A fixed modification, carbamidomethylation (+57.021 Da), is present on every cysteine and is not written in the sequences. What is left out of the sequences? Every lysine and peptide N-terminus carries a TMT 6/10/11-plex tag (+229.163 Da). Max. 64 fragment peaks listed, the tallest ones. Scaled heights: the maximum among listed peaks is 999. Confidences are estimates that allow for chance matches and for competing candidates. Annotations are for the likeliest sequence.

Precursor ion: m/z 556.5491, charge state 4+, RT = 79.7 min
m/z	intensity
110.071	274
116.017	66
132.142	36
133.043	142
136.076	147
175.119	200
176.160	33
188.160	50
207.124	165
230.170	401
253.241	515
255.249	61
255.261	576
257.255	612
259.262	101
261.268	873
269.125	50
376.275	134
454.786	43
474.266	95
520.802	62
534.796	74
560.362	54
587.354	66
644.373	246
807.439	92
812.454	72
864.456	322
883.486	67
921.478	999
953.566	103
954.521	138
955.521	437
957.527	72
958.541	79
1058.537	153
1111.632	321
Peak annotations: imm(H) (110.071) | imm(C(cam)) (133.043) | imm(Y) (136.076) | y1 (175.119) | cleaved tag (230.170) | b4^2+ (454.786) | y4 (474.266) | b5^2+ (534.796) | y5 (587.354) | y6 (644.373) | y7 (807.439) | y8 (864.456) | y9 (921.478) | y10 (1058.537)
Best candidate: KYGTCPHGGYGLGLER [confident, 99%]
Elemental formula: C93[13C]8H157N25[15N]2O27S
Error: +0.0 ppm
Share of listed intensity explained: 41%
Bonds covered: 10 of 15
From protein: asparagine--tRNA ligase (MGAL_10B090850, A0A8B6FKR8)
Position in protein: 285-300
Taxon: Mytilus galloprovincialis
Residues whose order the peaks leave open: K1-T4, G13-E15

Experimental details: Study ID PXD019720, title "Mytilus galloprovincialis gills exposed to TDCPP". The sample was taken from Mytilus galloprovincialis. Experimental condition: run type: fraction series; material: gills; mixed conditions: control, solvent control (acetone) and TDCPP 10 µg/L at 7 and 28 days; extract: high pH reversed-phase peptide fraction; fraction: fraction 6. The sample was digested using trypsin. Data acquired on LTQ Orbitrap Elite.